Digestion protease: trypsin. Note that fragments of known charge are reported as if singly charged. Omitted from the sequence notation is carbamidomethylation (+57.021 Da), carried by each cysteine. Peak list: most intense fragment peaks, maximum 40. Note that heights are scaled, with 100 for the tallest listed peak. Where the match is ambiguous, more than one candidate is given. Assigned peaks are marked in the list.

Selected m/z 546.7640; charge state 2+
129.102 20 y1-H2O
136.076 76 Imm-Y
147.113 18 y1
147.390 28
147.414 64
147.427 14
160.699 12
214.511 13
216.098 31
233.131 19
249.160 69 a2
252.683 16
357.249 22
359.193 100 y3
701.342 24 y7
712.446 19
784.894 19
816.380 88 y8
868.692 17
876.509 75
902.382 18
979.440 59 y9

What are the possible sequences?
IYDGDGLPDK (0.99)

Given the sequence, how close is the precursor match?
The deviation from the calculated m/z of 546.7640 is -0.1 ppm.

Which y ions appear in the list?
y1, y3, y7, y8 and y9.